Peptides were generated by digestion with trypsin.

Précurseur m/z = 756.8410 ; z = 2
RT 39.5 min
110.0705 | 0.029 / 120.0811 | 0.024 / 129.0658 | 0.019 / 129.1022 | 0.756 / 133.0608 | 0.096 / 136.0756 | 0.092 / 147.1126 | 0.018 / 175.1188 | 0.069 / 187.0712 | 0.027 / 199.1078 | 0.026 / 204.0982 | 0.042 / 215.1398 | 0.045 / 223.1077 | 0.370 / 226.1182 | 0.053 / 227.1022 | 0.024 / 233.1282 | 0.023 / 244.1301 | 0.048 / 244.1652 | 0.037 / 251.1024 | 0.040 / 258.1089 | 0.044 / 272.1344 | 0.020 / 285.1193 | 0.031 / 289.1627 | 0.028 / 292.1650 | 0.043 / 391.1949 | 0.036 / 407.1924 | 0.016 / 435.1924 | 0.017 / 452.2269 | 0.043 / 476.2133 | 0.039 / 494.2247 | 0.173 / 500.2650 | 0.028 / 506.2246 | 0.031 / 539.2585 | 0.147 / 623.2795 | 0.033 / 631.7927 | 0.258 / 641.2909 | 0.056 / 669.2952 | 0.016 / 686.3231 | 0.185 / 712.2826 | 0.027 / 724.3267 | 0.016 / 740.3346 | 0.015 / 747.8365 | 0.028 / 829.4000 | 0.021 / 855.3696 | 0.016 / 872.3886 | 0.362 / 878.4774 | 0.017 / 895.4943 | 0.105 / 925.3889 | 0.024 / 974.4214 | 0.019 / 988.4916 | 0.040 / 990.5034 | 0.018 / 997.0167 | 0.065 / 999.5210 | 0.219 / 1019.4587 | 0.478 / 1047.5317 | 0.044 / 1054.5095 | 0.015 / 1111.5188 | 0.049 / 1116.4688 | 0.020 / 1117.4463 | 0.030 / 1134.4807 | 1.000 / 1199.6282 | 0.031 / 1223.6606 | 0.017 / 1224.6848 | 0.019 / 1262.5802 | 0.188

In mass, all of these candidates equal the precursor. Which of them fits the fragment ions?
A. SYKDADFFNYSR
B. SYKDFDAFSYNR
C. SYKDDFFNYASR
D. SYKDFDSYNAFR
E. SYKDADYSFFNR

The answer is B.

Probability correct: 99%
Peaks accounted for:
y1 175.1188
y2 289.1627
y3 452.2269
y4 539.2585
y5 686.3231
y7 872.3886
y8 1019.4587
y9 1134.4807
y10 1262.5802
y10²⁺ 631.7927
b2 251.1024
b4 494.2247
b5 641.2909
b8 974.4214
y2-NH3 272.1344
y3-NH3 435.1924
y5-NH3 669.2952
y6-NH3 740.3346
y7-NH3 855.3696
y9-H2O 1116.4688
y9-NH3 1117.4463
b4-H2O 476.2133
b5-H2O 623.2795
a2 223.1077
precursor-H2O²⁺ 747.8365
DA internal 187.0712
KD internal 244.1301
YK internal 292.1650
KDF internal 391.1949
YKD internal 407.1924
KDFD internal 506.2246
imm(F) 120.0811
imm(Y) 136.0756